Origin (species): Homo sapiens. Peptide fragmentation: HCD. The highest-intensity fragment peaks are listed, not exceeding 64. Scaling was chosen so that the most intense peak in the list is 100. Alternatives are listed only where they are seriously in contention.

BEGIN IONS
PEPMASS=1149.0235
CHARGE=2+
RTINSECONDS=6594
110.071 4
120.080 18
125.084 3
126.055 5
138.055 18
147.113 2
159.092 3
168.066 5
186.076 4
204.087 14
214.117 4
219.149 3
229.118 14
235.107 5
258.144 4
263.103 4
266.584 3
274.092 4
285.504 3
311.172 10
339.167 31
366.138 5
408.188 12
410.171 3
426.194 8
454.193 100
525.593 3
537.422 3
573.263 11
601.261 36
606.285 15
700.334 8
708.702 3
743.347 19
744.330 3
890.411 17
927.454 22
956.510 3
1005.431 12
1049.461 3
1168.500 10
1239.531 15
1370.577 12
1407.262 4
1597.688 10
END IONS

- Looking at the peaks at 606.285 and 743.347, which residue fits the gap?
  A residue mass of 137.059, that of histidine (H), matches the observed gap of 137.062.

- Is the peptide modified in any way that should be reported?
  Yes (cyclisation to pyroglutamate on the N-terminus).

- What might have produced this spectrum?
  1. (-17.03)-QNLDFVNLMAYDFHGSWEK: firm

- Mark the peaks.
  m/z 147.113: y1
m/z 606.285: y5
m/z 743.347: y6
m/z 890.411: y7
m/z 1005.431: y8
m/z 1168.500: y9
m/z 1239.531: y10
m/z 1370.577: y11
m/z 1597.688: y13
m/z 339.167: b3
m/z 454.193: b4
m/z 601.261: b5
m/z 700.334: b6
m/z 927.454: b8
m/z 258.144: y2-H2O
m/z 311.172: a3
m/z 426.194: a4
m/z 573.263: a5
m/z 214.117: int(VN)
m/z 229.118: int(LD)
m/z 235.107: int(AY)
m/z 263.103: int(DF)
m/z 110.071: imm(H)
m/z 120.080: imm(F)
m/z 159.092: imm(W)